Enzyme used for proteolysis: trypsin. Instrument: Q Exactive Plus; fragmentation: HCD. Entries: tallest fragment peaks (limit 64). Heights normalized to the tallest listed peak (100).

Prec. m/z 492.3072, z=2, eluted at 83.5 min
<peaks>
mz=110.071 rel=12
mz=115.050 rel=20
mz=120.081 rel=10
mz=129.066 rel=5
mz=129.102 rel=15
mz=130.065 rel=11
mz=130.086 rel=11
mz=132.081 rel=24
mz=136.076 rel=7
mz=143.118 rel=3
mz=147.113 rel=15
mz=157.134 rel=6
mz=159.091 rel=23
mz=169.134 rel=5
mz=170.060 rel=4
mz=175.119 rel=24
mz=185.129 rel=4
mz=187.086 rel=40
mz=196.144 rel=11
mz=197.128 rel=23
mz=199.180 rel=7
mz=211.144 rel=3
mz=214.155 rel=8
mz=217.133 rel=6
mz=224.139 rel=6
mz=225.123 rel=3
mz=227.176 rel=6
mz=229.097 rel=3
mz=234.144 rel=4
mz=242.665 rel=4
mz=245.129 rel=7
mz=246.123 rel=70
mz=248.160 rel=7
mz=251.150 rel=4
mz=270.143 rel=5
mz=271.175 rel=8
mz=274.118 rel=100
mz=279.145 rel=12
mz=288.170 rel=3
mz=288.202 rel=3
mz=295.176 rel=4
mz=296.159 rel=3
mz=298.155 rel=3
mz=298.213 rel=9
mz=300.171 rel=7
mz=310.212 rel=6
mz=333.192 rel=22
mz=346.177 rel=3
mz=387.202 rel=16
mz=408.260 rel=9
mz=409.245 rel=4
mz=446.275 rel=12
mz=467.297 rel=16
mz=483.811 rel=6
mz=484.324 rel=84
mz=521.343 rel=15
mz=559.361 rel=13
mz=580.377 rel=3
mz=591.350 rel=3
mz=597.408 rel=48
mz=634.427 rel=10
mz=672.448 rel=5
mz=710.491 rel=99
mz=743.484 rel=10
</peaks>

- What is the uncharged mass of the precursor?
  Taking the proton mass 1.00728 off the m/z and then multiplying by 2 gives 982.600 Da.

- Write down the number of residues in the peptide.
  Its length is 8 residues.

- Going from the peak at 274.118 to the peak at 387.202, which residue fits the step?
  Gap: 113.084 | Match: leucine or isoleucine (L/I) | Residue mass: 113.084

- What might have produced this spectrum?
  SWLLPVIR (firm)

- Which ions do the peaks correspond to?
  274.118 b2+
710.491 y6+
484.324 y4+
246.123 a2+
597.408 y5+
175.119 y1+
197.128 internal PV
159.091 Imm-W
387.202 b3+
467.297 y4-NH3+
271.175 y2-NH3+
199.180 internal LL-CO
300.171 internal WL
227.176 internal LL
310.212 internal LPV
169.134 internal PV-CO
242.665 y4++
580.377 y5-NH3+
288.202 y2+
211.144 internal LP